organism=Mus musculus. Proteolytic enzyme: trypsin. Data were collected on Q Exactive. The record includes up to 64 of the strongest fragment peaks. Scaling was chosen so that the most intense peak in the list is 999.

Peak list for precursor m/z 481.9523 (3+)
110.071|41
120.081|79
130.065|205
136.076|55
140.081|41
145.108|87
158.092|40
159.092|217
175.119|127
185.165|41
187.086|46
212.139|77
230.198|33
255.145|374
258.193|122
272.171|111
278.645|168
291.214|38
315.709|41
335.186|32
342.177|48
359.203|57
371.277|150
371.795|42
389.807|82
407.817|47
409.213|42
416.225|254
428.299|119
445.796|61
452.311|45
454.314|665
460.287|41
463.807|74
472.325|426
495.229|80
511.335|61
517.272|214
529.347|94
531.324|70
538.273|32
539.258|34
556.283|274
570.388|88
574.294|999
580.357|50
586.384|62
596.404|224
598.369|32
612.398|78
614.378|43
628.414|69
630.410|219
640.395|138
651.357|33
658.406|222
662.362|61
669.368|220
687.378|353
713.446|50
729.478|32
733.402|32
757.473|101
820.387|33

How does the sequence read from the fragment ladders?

Precursor: m/z 481.9523; charge: 3+; neutral mass: 1442.835 Da.

y ladder (C-terminus first), start = water + proton (19.018):
y1 175.119: +156.101 = R
y2 272.171: +97.052 = P
y3 359.203: +87.032 = S
y4 416.225: +57.022 = G
y5 517.272: +101.047 = T
y6 574.294: +57.022 = G
y7 687.378: +113.084 = L/I
Going from the last y ion to the whole peptide (MH+): 756.46 = an unassigned stretch

b series, read from the N-terminus, beginning at a proton (1.007):
b1 258.193: +257.186 = L/I with the terminal +144.10
b2 371.277: +113.084 = L/I
b3 472.325: +101.048 = T
b4 658.406: +186.081 = W
b5 757.473: +99.067 = V

Matched peptide: [iTRAQ4plex]-LLTWVIGTGSPR. Calculated mass: 1442.837 Da. Telling L from I takes more than these masses.

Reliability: 99%
Fragment matches: {"175.119": "y1", "272.171": "y2", "359.203": "y3", "416.225": "y4", "517.272": "y5", "574.294": "y6", "687.378": "y7", "258.193": "b1", "371.277": "b2", "472.325": "b3", "658.406": "b4", "757.473": "b5", "158.092": "y1-NH3", "255.145": "y2-NH3", "342.177": "y3-NH3", "556.283": "y6-H2O", "278.645": "y6-H2O^2", "669.368": "y7-H2O", "335.186": "y7-H2O^2", "454.314": "b3-H2O", "640.395": "b4-H2O", "230.198": "a1", "630.410": "a4", "729.478": "a5", "159.092": "immonium W", "145.108": "intact tag"}